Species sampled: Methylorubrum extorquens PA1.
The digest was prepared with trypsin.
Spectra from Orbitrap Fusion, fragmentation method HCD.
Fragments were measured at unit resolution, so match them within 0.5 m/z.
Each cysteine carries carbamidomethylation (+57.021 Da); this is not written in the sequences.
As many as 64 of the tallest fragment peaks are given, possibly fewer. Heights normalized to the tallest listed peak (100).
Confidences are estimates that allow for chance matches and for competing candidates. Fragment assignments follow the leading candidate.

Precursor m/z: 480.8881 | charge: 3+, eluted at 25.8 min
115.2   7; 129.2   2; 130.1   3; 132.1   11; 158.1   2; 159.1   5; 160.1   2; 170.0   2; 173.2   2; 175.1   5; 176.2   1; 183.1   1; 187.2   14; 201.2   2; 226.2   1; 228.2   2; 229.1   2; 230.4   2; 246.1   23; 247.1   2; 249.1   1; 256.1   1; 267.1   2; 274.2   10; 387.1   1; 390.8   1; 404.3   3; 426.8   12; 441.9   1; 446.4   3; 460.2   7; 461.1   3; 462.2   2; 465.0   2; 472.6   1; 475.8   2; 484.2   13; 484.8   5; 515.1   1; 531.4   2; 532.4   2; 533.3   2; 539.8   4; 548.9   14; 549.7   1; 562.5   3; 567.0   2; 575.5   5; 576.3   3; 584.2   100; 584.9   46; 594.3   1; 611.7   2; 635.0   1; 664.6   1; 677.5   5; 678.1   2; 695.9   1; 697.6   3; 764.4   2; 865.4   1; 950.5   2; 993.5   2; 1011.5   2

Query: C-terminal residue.
It is arginine (R).

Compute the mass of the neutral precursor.
1439.642 Da, from (m/z − 1.00728) × 3.

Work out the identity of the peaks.
y1 at 175.1; y3 at 404.3; y4^2 at 267.1; y6^2 at 426.8; y7^2 at 484.2; y8^2 at 548.9; y9^2 at 584.2; y10^2 at 677.5; b2 at 274.2; y1-NH3 at 158.1; y7-NH3 at 950.5; y8-H2O^2 at 539.8; y9-H2O^2 at 575.5; a2 at 246.1; imm W at 159.1

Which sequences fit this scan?
SWAEDRYETQR [very high]

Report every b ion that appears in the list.
b2.

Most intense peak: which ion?
The peak at m/z 584.2 is assigned to y9^2, which represents the last 9 residues (AEDRYETQR), charge 2+.

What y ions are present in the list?
y1, y3, y4, y6, y7, y8, y9 and y10.